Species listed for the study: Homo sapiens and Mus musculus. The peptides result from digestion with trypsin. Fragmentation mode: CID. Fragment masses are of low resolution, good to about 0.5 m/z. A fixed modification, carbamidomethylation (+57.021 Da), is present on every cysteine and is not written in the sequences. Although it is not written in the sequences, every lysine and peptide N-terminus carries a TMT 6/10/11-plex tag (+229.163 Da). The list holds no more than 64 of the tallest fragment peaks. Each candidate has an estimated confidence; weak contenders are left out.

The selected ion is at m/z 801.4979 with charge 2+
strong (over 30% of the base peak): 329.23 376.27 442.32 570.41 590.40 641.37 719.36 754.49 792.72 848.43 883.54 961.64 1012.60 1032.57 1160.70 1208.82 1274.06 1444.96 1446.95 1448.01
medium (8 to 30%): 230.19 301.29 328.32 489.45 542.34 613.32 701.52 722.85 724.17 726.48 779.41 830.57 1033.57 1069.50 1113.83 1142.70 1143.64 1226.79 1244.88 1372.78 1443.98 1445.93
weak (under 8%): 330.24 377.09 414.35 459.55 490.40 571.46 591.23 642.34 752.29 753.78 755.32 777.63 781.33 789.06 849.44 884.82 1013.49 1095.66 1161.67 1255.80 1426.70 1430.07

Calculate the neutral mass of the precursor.
Take the m/z, subtract 1.00728, multiply what remains by 2, and you get 1600.981 Da.

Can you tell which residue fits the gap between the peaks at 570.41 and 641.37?
The residue matching the gap of 70.96 is alanine (A), residue mass 71.04.

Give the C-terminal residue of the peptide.
Lysine [K].

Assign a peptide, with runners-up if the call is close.
VLQAIEETLK
Confidence: 99%

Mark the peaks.
301.29 a1; 329.23 b1; 376.27 y1; 377.09 y1 iso1; 414.35 a2; 442.32 b2; 489.45 y2; 490.40 y2 iso1; 542.34 a3; 570.41 b3; 571.46 b3 iso1; 590.40 y3; 591.23 y3 iso1; 613.32 a4; 641.37 b4; 642.34 b4 iso1; 701.52 y4-H2O; 719.36 y4; 726.48 a5; 754.49 b5; 755.32 b5 iso1; 792.72 precursor-H2O++; 830.57 y5-H2O; 848.43 y5; 849.44 y5 iso1; 883.54 b6; 961.64 y6; 1012.60 b7; 1013.49 b7 iso1; 1032.57 y7; 1033.57 y7 iso1; 1095.66 b8-H2O; 1142.70 y8-H2O; 1143.64 y8-NH3; 1160.70 y8; 1161.67 y8 iso1; 1226.79 b9; 1255.80 y9-H2O

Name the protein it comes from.
5-aminolevulinate synthase, erythroid-specific, mitochondrial (Alas2, P08680, Mus musculus), residues 208 to 217.

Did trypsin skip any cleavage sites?
None.

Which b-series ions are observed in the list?
b1, b2, b3, b4, b5, b6, b7 and b9.

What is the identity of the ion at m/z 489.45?
m/z 489.45 is y2: the last 2 residues (LK), charge 1+.